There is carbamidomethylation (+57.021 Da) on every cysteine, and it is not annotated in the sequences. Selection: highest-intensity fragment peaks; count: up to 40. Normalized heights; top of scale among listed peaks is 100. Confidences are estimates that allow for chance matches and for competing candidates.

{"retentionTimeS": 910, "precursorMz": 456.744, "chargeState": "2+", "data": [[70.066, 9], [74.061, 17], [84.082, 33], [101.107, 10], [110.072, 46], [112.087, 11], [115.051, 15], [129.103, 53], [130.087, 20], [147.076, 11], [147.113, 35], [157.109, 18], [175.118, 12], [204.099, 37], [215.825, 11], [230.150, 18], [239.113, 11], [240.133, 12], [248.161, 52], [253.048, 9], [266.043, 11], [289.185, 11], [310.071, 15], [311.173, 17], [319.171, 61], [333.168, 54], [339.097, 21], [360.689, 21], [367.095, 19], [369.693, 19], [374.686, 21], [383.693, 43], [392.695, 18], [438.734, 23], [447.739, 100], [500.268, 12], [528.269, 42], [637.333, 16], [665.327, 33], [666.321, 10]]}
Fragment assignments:
147.113	y1 +K
248.161	y2 +T
528.269	b4
665.327	b5 +H
333.168	b5 2+
383.693	b6 2+ +T
129.103	y1-H2O
130.087	y1-NH3
230.150	y2-H2O
369.693	y6-H2O 2+
374.686	b6-H2O 2+
637.333	a5
447.739	parent-H2O 2+
239.113	int. HT
74.061	immonium T
84.082	immonium K-NH3
101.107	immonium K
110.072	immonium H
112.087	immonium R-NH3
Best hit: RHAYHTK (85%)
Molecular formula: C40H61N15O10
Calculated mass: 911.4726 Da
Explained intensity: 63%
Bonds covered: 3 of 6
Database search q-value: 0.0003
Source protein: Ribosomal protein L34 (Esi_0100_0097, D8LCD1)
Location: 31-37
Organism: Ectocarpus siliculosus
Residues the ladder does not order: R1-Y4

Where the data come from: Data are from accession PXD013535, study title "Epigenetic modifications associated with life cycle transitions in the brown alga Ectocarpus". Material from Ectocarpus siliculosus was analysed. Conditions of this sample: strain: Ec32; material: histones from isolated nuclei; extract: acid-extracted histones, SDS-PAGE gel band, protease digest. The proteins were cleaved with trypsin. Instrument: Q Exactive HF-X (fragmentation by HCD).